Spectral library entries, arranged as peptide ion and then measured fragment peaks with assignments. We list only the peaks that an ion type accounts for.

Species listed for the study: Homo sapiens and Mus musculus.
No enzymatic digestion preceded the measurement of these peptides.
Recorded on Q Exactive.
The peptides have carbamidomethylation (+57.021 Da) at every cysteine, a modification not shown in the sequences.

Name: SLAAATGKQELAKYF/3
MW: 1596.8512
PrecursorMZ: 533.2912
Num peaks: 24
101.070 3 imm Q
115.087 9 internal-AA-CO
120.081 7 imm F
136.076 22 imm Y
143.082 10 internal-AA
166.086 3 y1
173.092 3 internal-AT
173.128 100 a2
200.139 8 internal-AK
201.123 39 b2
214.118 4 internal-AAA
272.160 11 b3
287.171 3 internal-TGK
329.148 16 y2
457.243 7 y3
528.278 7 y4
641.363 2 y5
799.426 9 prec(2+)
898.465 2 y7
1083.578 5 y9
1184.630 12 y10
1255.665 15 y11
1326.708 12 y12
1397.738 24 y13
Assignment confidence: 0.99

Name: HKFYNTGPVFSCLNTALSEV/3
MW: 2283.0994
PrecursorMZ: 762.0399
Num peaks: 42
102.055 18 imm E
110.071 15 imm H
118.087 35 y1
120.081 15 imm F
136.076 21 imm Y
189.087 24 internal-SE-CO
198.087 7 internal-NT-H2O
199.071 9 internal-SE-H2O
216.098 9 internal-NT
217.082 53 internal-SE
229.118 51 y2-H2O
247.128 10 y2
248.069 5 internal-SC
254.149 6 internal-GPV
266.161 8 b2
316.150 8 y3-H2O
334.161 14 y3
690.335 6 b5
791.382 9 b6
848.403 20 b7
928.438 8 b8-NH3
945.460 6 b8
1027.507 10 b9-NH3
1044.523 33 b9
1191.589 25 b10
1260.615 10 b11-H2O
1278.625 14 b11
1420.641 8 b12-H2O
1438.658 24 b12
1534.718 8 b13-NH3
1551.754 31 b13
1665.779 36 b14
1748.817 100 b15-H2O
1766.827 64 b15
1819.848 43 b16-H2O
1837.863 58 b16
1932.936 11 b17-H2O
1950.940 27 b17
2019.971 22 b18-H2O
2037.967 8 b18
2149.011 6 b19-H2O
2167.015 8 b19
Assignment confidence: 0.99